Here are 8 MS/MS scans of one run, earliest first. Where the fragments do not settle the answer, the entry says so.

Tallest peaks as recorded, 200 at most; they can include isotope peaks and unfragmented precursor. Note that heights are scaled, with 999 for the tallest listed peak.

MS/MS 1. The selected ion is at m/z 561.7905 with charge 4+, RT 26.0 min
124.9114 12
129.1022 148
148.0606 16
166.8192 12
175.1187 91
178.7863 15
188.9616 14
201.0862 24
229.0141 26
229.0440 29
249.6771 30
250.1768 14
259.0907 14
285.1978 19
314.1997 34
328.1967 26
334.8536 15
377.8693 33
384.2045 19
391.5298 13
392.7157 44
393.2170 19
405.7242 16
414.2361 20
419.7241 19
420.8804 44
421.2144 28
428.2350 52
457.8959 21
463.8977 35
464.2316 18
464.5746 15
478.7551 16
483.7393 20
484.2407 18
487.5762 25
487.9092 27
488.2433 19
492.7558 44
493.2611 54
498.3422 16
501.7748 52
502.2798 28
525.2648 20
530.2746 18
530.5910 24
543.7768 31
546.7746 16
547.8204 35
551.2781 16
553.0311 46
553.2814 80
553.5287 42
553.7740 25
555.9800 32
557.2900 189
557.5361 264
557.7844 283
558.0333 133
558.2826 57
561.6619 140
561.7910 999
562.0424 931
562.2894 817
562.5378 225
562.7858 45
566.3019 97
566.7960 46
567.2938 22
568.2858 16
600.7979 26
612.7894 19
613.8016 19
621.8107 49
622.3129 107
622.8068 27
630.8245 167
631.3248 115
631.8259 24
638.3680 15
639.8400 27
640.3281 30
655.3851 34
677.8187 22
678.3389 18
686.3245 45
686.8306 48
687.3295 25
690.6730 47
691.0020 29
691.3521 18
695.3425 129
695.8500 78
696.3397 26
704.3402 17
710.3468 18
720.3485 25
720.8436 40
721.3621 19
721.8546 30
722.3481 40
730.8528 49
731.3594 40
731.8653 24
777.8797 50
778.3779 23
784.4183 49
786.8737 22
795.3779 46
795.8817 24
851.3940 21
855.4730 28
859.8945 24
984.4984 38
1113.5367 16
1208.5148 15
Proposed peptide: KRQLEEAEEEATRANASRR
Conf.: 0.99
Next best: none found
PTMs: none
Precursor error: -1.7 ppm
Taxon: Homo sapiens
Observed mass: 2243.133 Da
Stretches of unproven order: K1-R2, Q3-L4, A11-R18
Annotation:
* 175.1187 = y1
* 201.0862 = internal EA
* 259.0907 = internal EE
* 285.1978 = b2
* 314.1997 = y2-NH3
* 328.1967 = b5 2+
* 334.8536 = y9 3+
* 377.8693 = y10 3+
* 384.2045 = b6-NH3 2+
* 392.7157 = b6 2+
* 393.2170 = b6 2+ iso1
* 419.7241 = b7-NH3 2+
* 420.8804 = y11 3+
* 421.2144 = y11 3+ iso1
* 428.2350 = b7 2+
* 463.8977 = y12 3+
* 464.2316 = y12 3+ iso1
* 487.5762 = y13 3+
* 487.9092 = y13 3+ iso1
* 488.2433 = y13 3+ iso2
* 492.7558 = b8 2+
* 493.2611 = y9-NH3 2+
* 501.7748 = y9 2+
* 502.2798 = y9 2+ iso1
* 530.5910 = y14 3+
* 557.2900 = b9 2+
* 557.5361 = precursor-NH3 4+
* 557.7844 = y10-NH3 2+
* 558.2826 = y10-NH3 2+ iso1
* 561.7910 = precursor 4+
* 562.0424 = precursor 4+ iso1
* 562.2894 = precursor 4+ iso2
* 562.5378 = precursor 4+ iso3
* 566.3019 = y10 2+
* 612.7894 = b10-H2O 2+
* 621.8107 = b10 2+
* 622.3129 = y11-NH3 2+
* 630.8245 = y11 2+
* 631.3248 = y11 2+ iso1
* 631.8259 = y11 2+ iso2
* 638.3680 = b5-NH3
* 655.3851 = b5
* 686.3245 = y12-H2O 2+
* 686.8306 = y12-NH3 2+
* 687.3295 = y12-NH3 2+ iso1
* 690.6730 = b18 3+
* 691.0020 = b18 3+ iso1
* 695.3425 = y12 2+
* 695.8500 = y12 2+ iso1
* 722.3481 = y13-NH3 2+
* 730.8528 = y13 2+
* 731.3594 = y13 2+ iso1
* 731.8653 = y13 2+ iso2
* 784.4183 = b6
* 786.8737 = y14-NH3 2+
* 795.3779 = y14 2+
* 795.8817 = y14 2+ iso1
* 851.3940 = y15-NH3 2+
* 855.4730 = b7
* 859.8945 = y15 2+
* 984.4984 = b8
* 1113.5367 = b9

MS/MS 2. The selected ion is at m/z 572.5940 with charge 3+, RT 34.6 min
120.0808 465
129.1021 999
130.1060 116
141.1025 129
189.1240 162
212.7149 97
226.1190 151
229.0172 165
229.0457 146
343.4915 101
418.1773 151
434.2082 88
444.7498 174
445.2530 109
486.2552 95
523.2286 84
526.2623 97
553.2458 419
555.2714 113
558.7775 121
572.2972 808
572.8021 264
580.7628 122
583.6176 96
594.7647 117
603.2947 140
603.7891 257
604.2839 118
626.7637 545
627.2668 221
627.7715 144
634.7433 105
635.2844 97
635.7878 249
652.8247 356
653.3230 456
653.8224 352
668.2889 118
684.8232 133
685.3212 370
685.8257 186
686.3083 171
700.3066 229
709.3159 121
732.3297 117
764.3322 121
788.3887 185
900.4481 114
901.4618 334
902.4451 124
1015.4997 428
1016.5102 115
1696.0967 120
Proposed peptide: KQSSSSRDDNM[Oxidation]FQIG
Conf.: 0.90
Next best: none found
PTMs: oxidation on M11
Precursor error: +1.2 ppm
Taxon: Homo sapiens
Observed mass: 1714.760 Da
Stretches of unproven order: K1-N10, I14-G15
Annotation:
* 120.0808 = b2-H2O 2+
* 189.1240 = y2
* 553.2458 = b10 2+
* 626.7637 = b11 2+
* 627.2668 = b11 2+ iso1
* 627.7715 = b11 2+ iso2
* 700.3066 = b12 2+
* 764.3322 = b13 2+

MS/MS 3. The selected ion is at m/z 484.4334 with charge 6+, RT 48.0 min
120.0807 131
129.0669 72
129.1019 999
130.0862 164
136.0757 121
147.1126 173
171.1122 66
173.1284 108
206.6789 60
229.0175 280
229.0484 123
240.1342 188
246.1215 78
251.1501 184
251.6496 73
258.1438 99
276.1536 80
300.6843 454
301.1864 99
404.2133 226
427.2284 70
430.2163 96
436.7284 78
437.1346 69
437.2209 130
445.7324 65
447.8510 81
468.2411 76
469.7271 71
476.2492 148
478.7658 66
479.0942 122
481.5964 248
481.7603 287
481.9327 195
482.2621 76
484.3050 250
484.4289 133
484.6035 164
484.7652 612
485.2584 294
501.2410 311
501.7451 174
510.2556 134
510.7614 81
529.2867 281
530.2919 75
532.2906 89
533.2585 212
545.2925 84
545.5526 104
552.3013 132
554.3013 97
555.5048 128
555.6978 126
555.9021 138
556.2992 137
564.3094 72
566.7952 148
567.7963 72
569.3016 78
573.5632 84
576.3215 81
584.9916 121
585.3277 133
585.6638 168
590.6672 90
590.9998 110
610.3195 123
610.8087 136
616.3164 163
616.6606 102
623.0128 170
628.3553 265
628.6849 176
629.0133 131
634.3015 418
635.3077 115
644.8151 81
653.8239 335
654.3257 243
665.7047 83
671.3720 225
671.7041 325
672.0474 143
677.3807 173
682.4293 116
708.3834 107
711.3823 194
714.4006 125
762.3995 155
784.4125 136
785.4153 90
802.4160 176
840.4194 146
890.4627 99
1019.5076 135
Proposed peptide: KNVVGARRSSWRVVSSIEQKTEGAEK
Conf.: 0.99
Next best: none found
PTMs: none
Precursor error: -0.5 ppm
Taxon: Homo sapiens
Observed mass: 2900.557 Da
Stretches of unproven order: K1-S10, R12-V14, G23-A24
Annotation:
* 129.1019 = y1-H2O
* 130.0862 = y1-NH3
* 147.1126 = y1
* 258.1438 = y2-H2O
* 276.1536 = y2
* 404.2133 = y4
* 430.2163 = internal SWR
* 436.7284 = y8-H2O 2+
* 437.2209 = y8-NH3 2+
* 445.7324 = y8 2+
* 481.5964 = precursor-NH3 6+
* 481.7603 = precursor-NH3 6+ iso1
* 501.2410 = y9-H2O 2+
* 501.7451 = y9-H2O 2+ iso1
* 510.2556 = y9 2+
* 510.7614 = y9 2+ iso1
* 529.2867 = internal SWRV
* 530.2919 = internal SWRV iso1
* 533.2585 = y5
* 554.3013 = y15 3+
* 566.7952 = y10 2+
* 590.6672 = b16 3+
* 590.9998 = b16 3+ iso1
* 610.3195 = y11 2+
* 616.3164 = y16 3+
* 628.3553 = b17 3+
* 628.6849 = b17 3+ iso1
* 629.0133 = b17 3+ iso2
* 634.3015 = y6
* 635.3077 = y6 iso1
* 644.8151 = y12-H2O 2+
* 653.8239 = y12 2+
* 654.3257 = y12 2+ iso1
* 671.3720 = b18 3+
* 671.7041 = b18 3+ iso1
* 762.3995 = y7
* 890.4627 = y8
* 1019.5076 = y9

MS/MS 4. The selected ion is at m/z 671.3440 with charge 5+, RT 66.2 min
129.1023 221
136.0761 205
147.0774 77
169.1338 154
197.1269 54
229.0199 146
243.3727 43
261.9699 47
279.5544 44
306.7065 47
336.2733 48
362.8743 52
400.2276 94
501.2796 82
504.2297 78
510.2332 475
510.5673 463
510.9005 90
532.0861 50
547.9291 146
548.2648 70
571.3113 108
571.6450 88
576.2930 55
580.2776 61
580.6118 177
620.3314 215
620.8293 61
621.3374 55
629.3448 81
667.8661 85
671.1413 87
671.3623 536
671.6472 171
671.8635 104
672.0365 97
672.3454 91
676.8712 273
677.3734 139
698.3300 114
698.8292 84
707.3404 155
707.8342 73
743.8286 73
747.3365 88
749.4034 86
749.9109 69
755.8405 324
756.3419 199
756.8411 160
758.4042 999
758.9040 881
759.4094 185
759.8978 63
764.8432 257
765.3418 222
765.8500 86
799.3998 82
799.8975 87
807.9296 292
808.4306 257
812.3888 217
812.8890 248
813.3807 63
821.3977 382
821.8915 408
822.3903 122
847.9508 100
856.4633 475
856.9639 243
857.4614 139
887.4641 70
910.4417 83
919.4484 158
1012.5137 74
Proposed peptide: [Acetyl]-ADRRRAWNTEDDLPVYLARPGSAAQTPRQ
Conf.: 0.90
Next best: none found
PTMs: acetylation on the N-terminus
Precursor error: +0.5 ppm
Taxon: Homo sapiens
Observed mass: 3351.684 Da
Stretches of unproven order: A1-D11, A18-R19, P20-A24, P27-R28
Annotation:
* 136.0761 = imm Y
* 147.0774 = y1
* 169.1338 = internal PV-CO
* 197.1269 = internal PV
* 400.2276 = y3
* 501.2796 = y4
* 510.2332 = b12 3+
* 510.5673 = b12 3+ iso1
* 510.9005 = b12 3+ iso2
* 547.9291 = b13 3+
* 548.2648 = b13 3+ iso1
* 571.3113 = y16 3+
* 571.6450 = y16 3+ iso1
* 576.2930 = b9-H2O 2+
* 580.2776 = b14 3+
* 620.3314 = y12 2+
* 620.8293 = y12 2+ iso1
* 629.3448 = y5
* 667.8661 = y13-H2O 2+
* 676.8712 = y13 2+
* 677.3734 = y13 2+ iso1
* 698.3300 = b11-H2O 2+
* 698.8292 = b11-H2O 2+ iso1
* 707.3404 = b11 2+
* 749.4034 = y14-H2O 2+
* 749.9109 = y14-H2O 2+ iso1
* 755.8405 = b12-H2O 2+
* 756.3419 = b12-H2O 2+ iso1
* 756.8411 = b12-H2O 2+ iso2
* 758.4042 = y14 2+
* 758.9040 = y14 2+ iso1
* 759.4094 = y14 2+ iso2
* 764.8432 = b12 2+
* 765.3418 = b12 2+ iso1
* 765.8500 = b12 2+ iso2
* 807.9296 = y15 2+
* 808.4306 = y15 2+ iso1
* 812.3888 = b13-H2O 2+
* 812.8890 = b13-H2O 2+ iso1
* 821.3977 = b13 2+
* 847.9508 = y16-NH3 2+
* 856.4633 = y16 2+
* 856.9639 = y16 2+ iso1
* 857.4614 = y16 2+ iso2
* 910.4417 = b15-H2O 2+
* 919.4484 = b15 2+
* 1012.5137 = y10

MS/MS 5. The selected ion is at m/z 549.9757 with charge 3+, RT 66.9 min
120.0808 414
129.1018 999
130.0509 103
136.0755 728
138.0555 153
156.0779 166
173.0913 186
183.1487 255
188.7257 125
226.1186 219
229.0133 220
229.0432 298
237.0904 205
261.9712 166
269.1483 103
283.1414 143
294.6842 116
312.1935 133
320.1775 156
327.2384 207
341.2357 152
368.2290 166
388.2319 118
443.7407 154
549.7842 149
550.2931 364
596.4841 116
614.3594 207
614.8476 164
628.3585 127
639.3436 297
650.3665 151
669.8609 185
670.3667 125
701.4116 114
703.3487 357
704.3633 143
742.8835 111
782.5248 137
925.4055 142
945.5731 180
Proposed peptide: KKLTPITYPQGLAM[Oxidation]A
Conf.: 0.90
Next best: none found
PTMs: oxidation on M14
Precursor error: -0.8 ppm
Taxon: Homo sapiens
Observed mass: 1646.905 Da
Stretches of unproven order: L3-I6, P9-G11, L12-A13, M14-A15
Annotation:
* 129.1018 = b2 2+
* 136.0755 = imm Y
* 173.0913 = y2-CH4SO
* 237.0904 = y2
* 283.1414 = internal PQG
* 312.1935 = internal LTP
* 341.2357 = b6 2+
* 614.3594 = b11 2+
* 639.3436 = y7-CH4SO
* 703.3487 = y7
* 782.5248 = b7
* 945.5731 = b8

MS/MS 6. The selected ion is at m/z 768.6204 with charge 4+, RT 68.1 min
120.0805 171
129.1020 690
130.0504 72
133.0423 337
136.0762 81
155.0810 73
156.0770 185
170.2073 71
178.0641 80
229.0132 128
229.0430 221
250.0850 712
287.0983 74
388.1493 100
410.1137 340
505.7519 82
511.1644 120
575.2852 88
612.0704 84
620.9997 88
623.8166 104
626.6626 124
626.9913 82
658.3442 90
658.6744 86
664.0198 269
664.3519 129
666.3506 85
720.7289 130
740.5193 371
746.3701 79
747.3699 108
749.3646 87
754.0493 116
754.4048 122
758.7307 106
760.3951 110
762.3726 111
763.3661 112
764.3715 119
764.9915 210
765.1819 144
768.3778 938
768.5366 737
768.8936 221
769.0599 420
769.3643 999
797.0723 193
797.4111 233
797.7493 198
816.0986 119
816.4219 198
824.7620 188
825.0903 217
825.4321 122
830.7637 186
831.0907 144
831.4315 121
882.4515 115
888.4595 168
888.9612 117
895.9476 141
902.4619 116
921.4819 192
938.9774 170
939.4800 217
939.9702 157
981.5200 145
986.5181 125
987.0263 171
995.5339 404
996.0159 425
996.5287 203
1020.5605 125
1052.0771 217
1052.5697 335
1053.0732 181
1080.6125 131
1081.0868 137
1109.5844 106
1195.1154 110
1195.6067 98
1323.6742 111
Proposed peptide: KALM[Oxidation]DEVVKATSRGC[Carbamidomethyl]ITIIGGGDTATC[Carbamidomethyl]C[Carbamidomethyl]A
Conf.: 0.90
Next best: none found
PTMs: oxidation on M4, carbamidomethylation on C15, carbamidomethylation on C27 and carbamidomethylation on C28
Precursor error: -1.0 ppm
Taxon: Homo sapiens
Observed mass: 3070.452 Da
Stretches of unproven order: K1-D5, E6-V8, K9-I16, C28-A29
Annotation:
* 133.0423 = imm C(cam)
* 250.0850 = y2
* 287.0983 = internal GGGD
* 410.1137 = y3
* 511.1644 = y4
* 575.2852 = b5
* 664.0198 = b18 3+
* 664.3519 = b18 3+ iso1
* 720.7289 = b20 3+
* 758.7307 = b22 3+
* 764.3715 = precursor-NH3 4+
* 797.0723 = b23 3+
* 797.4111 = b23 3+ iso1
* 797.7493 = b23 3+ iso2
* 830.7637 = b24 3+
* 831.0907 = b24 3+ iso1
* 831.4315 = b24 3+ iso2
* 888.4595 = b16 2+
* 888.9612 = b16 2+ iso1
* 902.4619 = b8
* 938.9774 = b17 2+
* 939.4800 = b17 2+ iso1
* 986.5181 = b18-H2O 2+
* 987.0263 = b18-NH3 2+
* 995.5339 = b18 2+
* 1052.0771 = b19 2+
* 1052.5697 = b19 2+ iso1
* 1053.0732 = b19 2+ iso2
* 1195.1154 = b23 2+
* 1195.6067 = b23 2+ iso1

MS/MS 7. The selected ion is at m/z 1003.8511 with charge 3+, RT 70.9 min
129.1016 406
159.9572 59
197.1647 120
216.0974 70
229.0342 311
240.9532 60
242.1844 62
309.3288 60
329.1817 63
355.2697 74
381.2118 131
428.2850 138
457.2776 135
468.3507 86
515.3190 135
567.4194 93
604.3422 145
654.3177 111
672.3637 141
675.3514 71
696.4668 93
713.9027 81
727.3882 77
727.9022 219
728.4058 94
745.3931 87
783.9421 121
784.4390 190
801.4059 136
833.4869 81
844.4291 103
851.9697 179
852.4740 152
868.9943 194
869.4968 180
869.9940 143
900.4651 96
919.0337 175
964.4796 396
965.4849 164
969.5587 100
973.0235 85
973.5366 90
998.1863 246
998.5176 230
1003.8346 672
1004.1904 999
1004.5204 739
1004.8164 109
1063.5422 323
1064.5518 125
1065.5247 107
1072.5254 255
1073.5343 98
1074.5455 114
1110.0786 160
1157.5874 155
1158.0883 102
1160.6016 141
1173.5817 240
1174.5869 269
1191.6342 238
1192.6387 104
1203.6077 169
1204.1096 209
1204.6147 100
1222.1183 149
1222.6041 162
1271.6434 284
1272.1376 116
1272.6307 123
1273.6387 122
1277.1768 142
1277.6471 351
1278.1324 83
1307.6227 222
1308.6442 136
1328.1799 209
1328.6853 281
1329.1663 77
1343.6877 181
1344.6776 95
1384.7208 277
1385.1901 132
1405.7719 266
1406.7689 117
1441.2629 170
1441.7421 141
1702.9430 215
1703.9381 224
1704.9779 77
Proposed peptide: KSQIFSTASDNQPTVTIKVYEGERPLT
Conf.: 0.90
Next best: none found
PTMs: none
Precursor error: -4.7 ppm
Taxon: Homo sapiens
Observed mass: 3008.531 Da
Stretches of unproven order: K1-I4, S6-D10, N11-Q12, P13-V15, T16-I17, G22-T27
Annotation:
* 329.1817 = internal SQI
* 457.2776 = b4
* 604.3422 = b5
* 654.3177 = b12 2+
* 672.3637 = y6
* 801.4059 = y7
* 844.4291 = b16-H2O 2+
* 851.9697 = y15 2+
* 852.4740 = y15 2+ iso1
* 964.4796 = y8
* 965.4849 = y8 iso1
* 973.0235 = y17 2+
* 998.1863 = precursor-NH3 3+
* 998.5176 = precursor-NH3 3+ iso1
* 1063.5422 = y9
* 1064.5518 = y9 iso1
* 1065.5247 = b10
* 1160.6016 = b21-H2O 2+
* 1191.6342 = y10
* 1192.6387 = y10 iso1
* 1203.6077 = y22 2+
* 1204.1096 = y22 2+ iso1
* 1204.6147 = y22 2+ iso2
* 1307.6227 = b12
* 1405.7719 = y12
* 1406.7689 = y12 iso1
* 1702.9430 = y15
* 1703.9381 = y15 iso1
Apparently also in the isolation window: KLIIVEGC[Carbamidomethyl]QRQGAIVAVTGDGVNDSPALK (3+), giving b2 242.1844, b3 355.2697, y4 428.2850, y5 515.3190, b5 567.4194, b6 696.4668, y11 1072.5254, y12 1173.5817, y14 1343.6877

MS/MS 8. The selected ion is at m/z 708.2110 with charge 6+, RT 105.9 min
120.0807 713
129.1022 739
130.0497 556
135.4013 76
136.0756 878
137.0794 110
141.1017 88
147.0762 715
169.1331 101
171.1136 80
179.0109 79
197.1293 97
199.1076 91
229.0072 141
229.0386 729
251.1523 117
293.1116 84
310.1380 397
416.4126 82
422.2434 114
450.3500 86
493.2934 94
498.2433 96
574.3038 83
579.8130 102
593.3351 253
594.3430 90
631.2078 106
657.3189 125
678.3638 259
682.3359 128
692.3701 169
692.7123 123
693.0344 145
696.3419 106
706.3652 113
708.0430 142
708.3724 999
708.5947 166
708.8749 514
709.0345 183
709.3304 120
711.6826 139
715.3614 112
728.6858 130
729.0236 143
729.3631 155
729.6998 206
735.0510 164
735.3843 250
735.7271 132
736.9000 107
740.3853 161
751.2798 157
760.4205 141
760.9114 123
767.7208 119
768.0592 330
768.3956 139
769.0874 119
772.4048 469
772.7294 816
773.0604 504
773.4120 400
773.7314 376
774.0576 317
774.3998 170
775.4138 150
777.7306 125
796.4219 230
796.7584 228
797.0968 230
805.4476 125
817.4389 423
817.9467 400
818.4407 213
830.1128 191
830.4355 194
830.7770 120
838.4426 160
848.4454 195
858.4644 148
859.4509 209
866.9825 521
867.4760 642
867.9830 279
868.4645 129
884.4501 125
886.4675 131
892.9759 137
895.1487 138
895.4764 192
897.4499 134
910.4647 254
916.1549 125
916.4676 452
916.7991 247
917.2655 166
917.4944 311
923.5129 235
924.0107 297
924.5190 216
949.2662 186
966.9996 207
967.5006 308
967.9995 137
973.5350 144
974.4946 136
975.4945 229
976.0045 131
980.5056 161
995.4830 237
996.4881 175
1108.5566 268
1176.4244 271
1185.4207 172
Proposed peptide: KLHVDPENFRLLGNVLVC[Carbamidomethyl]VLAHHFGKEFTPPVQAAYQ
Conf.: 0.60
Next best: none found
Observed mass: 4243.222 Da
Annotation:
* 120.0807 = imm F
* 130.0497 = y1-NH3
* 136.0756 = imm Y
* 137.0794 = imm Y iso1
* 147.0762 = y1
* 293.1116 = y2-NH3
* 310.1380 = y2
* 593.3351 = b5
* 594.3430 = b5 iso1
* 760.4205 = b13 2+
* 817.4389 = b14 2+
* 817.9467 = b14 2+ iso1
* 858.4644 = b15-NH3 2+
* 866.9825 = b15 2+
* 916.4676 = b8-NH3
* 923.5129 = b16 2+
* 924.0107 = b16 2+ iso1
* 924.5190 = b16 2+ iso2
* 974.4946 = y9

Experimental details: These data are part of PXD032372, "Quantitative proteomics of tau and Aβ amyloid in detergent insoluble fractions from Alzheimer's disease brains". Organism of origin: Homo sapiens. Sample details: material: frontal cortex; clinical group: Alzheimer's disease. The sample was digested using Lys-N. Acquisition: HCD on Orbitrap Eclipse.